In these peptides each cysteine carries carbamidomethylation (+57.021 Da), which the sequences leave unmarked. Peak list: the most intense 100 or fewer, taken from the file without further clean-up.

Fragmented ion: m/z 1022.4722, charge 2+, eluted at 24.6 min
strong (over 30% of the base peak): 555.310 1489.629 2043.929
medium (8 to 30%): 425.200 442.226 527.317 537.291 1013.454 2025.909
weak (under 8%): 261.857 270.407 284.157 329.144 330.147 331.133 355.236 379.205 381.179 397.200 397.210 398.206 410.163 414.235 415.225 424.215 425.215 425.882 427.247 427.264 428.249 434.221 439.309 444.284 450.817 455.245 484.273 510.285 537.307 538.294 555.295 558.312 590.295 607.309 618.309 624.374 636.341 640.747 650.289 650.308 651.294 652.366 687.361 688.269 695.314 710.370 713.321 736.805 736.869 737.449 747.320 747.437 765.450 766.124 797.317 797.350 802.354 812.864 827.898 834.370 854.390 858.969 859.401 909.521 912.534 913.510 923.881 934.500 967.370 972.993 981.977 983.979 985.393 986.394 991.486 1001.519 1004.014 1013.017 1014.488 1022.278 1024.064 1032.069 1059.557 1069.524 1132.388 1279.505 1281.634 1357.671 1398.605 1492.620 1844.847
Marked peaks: 434.221 -> y3+ +MQR | 650.289 -> y5+ +TD | 797.317 -> y6+ +M(ox) | 985.393 -> y8+ +GM | 1279.505 -> y10+ +FM(ox) | 1489.629 -> y12+ +PI | 1844.847 -> y15+ +ELL | 329.144 -> b3+ +QAE | 442.226 -> b4+ +L | 555.310 -> b5+ +L | 652.366 -> b6+ +P | 765.450 -> b7+ +I | 912.534 -> b8+ +F | 1059.557 -> b9+ +M(ox) | 967.370 -> y8-H2O+ | 688.269 -> y11-NH3++ | 736.805 -> y12-NH3++ | 424.215 -> b4-H2O+ | 425.200 -> b4-NH3+ | 537.307 -> b5-H2O+ | 747.437 -> b7-H2O+ | 414.235 -> a4+ | 527.317 -> a5+ | 624.374 -> a6+ | 1013.454 -> p-H2O++ | 2043.929 -> p+ | 330.147 -> b3+ isotope
Likeliest peptide: QAELLPIFM(ox)GMM(ox)TDMQR
Estimated probability: 80%
Could also be: QAELLPIFM(ox)GM(ox)MTDMQR, 20%
The fragments leave the site open.
Protein match: Mucin-associated surface protein (MASP) (Amuc_0866, B2UQG4); Species: Akkermansia muciniphila; Measured neutral mass: 2042.930 Da

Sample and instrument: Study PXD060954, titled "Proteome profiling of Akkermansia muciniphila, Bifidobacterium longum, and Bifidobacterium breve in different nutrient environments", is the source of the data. The biological source of the sample is Akkermansia muciniphila ATCC BAA-835. Cell pellets lysed in 8 M urea, reduced, FASP alkylation and trypsin digestion, C18 ZipTip desalting; nanoElute C18 (25 cm Aurora) separation on a timsTOF Pro in positive DDA-PASEF mode; spectral counting (NSAF) quantification. The sample: strain: ATCC BAA-835; treatment: monoculture; medium: BHI base medium; material: cell pellet; time: 24 h. Cleavage enzyme: trypsin. MS used: timsTOF Pro.